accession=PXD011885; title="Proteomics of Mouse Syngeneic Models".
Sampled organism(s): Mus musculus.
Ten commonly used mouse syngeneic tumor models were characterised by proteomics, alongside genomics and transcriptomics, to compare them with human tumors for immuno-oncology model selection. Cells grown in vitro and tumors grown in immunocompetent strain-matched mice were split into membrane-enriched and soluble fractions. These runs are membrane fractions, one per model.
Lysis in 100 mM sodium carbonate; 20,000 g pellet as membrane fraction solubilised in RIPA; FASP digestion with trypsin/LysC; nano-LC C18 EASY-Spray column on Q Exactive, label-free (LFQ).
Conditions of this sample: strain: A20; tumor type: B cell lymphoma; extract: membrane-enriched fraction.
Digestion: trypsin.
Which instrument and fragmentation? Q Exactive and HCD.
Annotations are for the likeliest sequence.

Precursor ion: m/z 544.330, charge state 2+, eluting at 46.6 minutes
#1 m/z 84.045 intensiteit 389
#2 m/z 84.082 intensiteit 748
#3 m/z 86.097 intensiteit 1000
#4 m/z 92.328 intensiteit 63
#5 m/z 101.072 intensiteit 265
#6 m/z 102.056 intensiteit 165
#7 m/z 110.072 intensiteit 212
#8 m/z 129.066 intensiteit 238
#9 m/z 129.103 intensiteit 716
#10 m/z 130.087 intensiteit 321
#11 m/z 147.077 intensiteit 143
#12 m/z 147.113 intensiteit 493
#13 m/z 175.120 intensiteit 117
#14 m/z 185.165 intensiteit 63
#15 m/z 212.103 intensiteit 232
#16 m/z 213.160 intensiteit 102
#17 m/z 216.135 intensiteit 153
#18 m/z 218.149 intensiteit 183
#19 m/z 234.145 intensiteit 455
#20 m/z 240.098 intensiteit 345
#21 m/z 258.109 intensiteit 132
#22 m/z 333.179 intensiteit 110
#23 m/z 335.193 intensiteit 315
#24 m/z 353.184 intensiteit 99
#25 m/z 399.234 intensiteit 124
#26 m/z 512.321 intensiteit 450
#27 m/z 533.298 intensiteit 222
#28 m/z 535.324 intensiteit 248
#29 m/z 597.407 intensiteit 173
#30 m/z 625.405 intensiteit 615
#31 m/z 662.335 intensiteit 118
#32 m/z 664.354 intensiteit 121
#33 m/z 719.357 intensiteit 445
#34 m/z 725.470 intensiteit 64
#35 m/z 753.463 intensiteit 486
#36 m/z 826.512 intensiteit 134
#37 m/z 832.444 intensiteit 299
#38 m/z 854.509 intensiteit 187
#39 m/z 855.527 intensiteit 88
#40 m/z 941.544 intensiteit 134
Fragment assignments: 147.113: y1 +K; 234.145: y2 +S; 335.193: y3 +T; 399.234: b3 +RLE; 512.321: b4 +L; 625.405: b5 +I; 753.463: b6 +Q; 854.509: b7 +T; 941.544: b8 +S; 129.103: y1-H2O; 130.087: y1-NH3; 216.135: y2-H2O; 597.407: a5; 725.470: a6; 826.512: a7; 535.324: prec-H2O++; 84.045: immonium E-H2O; 84.082: immonium K-NH3; 86.097: immonium L/I; 101.072: immonium Q; 102.056: immonium E
ID: RLELIQTSK
Probability correct: 0.99
Molecular formula: C47H86N14O15 | Protein: B-lymphocyte antigen CD20 (Ms4a1, P19437) | Location: 145-153 | Observed mass: 1086.645 Da | Order not fixed by the main ion series: R1-E3